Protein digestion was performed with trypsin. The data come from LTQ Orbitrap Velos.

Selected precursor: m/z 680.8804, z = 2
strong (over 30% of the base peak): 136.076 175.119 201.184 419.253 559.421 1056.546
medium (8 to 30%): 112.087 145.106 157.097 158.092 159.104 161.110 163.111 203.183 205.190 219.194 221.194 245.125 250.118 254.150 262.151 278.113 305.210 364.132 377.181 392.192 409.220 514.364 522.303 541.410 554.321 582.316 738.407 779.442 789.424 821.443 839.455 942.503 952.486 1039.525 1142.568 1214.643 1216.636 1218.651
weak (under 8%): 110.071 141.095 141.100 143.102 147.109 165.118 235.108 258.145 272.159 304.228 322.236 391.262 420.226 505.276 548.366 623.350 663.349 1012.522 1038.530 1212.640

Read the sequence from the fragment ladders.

The 2+ precursor ion, m/z 680.8804, has neutral mass 1359.746 Da.

We read the y series from the C-terminus, starting from water plus a proton (19.018):
y1 175.119: +156.101 = R
y2 262.151: +87.032 = S
y3 409.220: +147.069 = F
y4 522.303: +113.083 = L/I
y5 623.350: +101.047 = T
y ion 779.442: +156.092 = possibly R, or G + V (order not shown)
y ion 942.503: +163.061 = Y
End of the y ladder to MH+: 418.25 = N with the terminal +304.21

Take a proton (1.007) as the start and read the b series from the N-terminus:
b1 419.253: +418.246 = N with the terminal +304.21
b2 582.316: +163.063 = Y
b ion 738.407: +156.091 = possibly R, or G + V (order not shown)
b ion 839.455: +101.048 = T

These steps get as far as (itraq8)-NY[156.091 Da]TLFSR, leaving the gaps open. L stands for leucine or isoleucine, which have the same mass.

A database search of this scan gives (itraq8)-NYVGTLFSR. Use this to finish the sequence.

- VG: calculated 156.090, observed 156.091
Its calculated mass is 1359.745 Da, and the precursor gives 1359.746.

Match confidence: 99%
Fragment ions: immonium R-NH3 (112.087); immonium Y (136.076); y1-NH3+ (158.092); y1+ (175.119); y2-NH3+ (245.125); GTL-H2O internal (254.150); VGT internal (258.145); y2+ (262.151); GTL internal (272.159); whole tag (305.210); a1+ (391.262); y3-NH3+ (392.192); y3+ (409.220); b1+ (419.253); y4-NH3+ (505.276); y4+ (522.303); a2+ (554.321); b2+ (582.316); y5+ (623.350); y6-NH3+ (663.349); b4+ (738.407); y7+ (779.442); b5-H2O+ (821.443); b5+ (839.455); y8+ (942.503)